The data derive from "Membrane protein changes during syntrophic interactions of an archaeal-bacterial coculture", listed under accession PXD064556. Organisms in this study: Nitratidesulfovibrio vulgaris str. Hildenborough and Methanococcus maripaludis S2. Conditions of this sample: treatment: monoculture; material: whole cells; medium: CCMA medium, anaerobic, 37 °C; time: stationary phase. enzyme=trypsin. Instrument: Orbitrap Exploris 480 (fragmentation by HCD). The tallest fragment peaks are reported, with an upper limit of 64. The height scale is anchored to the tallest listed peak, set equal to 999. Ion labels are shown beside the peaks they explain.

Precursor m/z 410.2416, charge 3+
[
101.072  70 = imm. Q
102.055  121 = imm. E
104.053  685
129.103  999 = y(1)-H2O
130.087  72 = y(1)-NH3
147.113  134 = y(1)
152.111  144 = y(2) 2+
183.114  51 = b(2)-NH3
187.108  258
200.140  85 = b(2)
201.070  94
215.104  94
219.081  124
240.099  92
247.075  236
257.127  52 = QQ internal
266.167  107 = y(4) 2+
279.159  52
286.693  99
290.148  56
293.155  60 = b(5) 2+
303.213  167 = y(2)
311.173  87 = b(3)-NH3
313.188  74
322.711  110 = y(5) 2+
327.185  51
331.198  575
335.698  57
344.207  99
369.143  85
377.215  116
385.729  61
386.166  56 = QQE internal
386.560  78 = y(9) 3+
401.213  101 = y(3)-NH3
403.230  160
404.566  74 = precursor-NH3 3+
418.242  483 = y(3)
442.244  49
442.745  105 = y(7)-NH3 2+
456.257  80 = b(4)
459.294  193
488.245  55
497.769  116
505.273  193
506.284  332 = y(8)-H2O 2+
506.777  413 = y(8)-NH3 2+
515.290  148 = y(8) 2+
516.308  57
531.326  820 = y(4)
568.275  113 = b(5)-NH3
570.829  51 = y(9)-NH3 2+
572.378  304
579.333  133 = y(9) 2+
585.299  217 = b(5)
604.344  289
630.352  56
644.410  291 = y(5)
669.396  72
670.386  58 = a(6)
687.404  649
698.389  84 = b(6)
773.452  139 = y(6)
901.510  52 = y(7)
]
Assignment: AKQQELLDRK (confidence 99%)
Mods: none | Cleavages seen: 9 of 9 | From protein: Anaerobic Ribonucleoside-triphosphate reductase (nrdD, Q6M0P2) | Protein positions: 753-762 | Species: Methanococcus maripaludis | Measured neutral mass: 1227.703 Da | Residues whose order the peaks leave open: none
Likely co-fragmented peptide: MDIKPSK (2+, m/z 409.73): b(2) 247.08, y(3) 331.20, y(4) 459.29, y(5) 572.38, y(6) 687.40